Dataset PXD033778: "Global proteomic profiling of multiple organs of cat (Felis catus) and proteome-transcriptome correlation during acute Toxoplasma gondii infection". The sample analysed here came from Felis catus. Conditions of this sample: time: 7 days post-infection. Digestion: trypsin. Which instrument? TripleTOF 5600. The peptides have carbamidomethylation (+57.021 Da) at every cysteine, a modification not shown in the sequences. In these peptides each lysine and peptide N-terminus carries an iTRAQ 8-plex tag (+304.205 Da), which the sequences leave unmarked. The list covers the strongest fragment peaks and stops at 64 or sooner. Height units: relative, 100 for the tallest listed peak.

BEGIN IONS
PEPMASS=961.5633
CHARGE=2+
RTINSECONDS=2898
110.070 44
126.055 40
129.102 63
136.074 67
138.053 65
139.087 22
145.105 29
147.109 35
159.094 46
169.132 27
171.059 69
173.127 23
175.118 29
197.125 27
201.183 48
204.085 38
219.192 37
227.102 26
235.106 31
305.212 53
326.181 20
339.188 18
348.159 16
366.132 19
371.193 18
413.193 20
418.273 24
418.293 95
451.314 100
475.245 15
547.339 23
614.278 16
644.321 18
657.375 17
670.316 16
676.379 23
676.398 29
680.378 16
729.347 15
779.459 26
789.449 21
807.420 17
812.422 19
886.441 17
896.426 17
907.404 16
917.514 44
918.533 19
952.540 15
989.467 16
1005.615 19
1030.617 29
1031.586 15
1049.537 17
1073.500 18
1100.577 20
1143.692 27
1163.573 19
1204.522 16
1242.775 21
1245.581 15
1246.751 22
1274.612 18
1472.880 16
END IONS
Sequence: IEELQLIVNDK
Conf.: probable
Modifications: only the fixed ones
Molecular formula: C72[13C]14H148N20[15N]2O26
Cleavages seen: 9 of 10
Protein match: Proteasome 26S subunit, ATPase 5 (PSMC5, A0ABI7XDB5)
Fragment assignments:
451.314 y1 +K
680.378 y3 +ND
779.459 y4 +V
1005.615 y6 +LI
1246.751 y8 +LQ
418.293 b1 +I
547.339 b2 +E
676.379 b3 +E
789.449 b4 +L
917.514 b5 +Q
1030.617 b6 +L
1143.692 b7 +I
1242.775 b8 +V
371.193 int ELQ
305.212 whole tag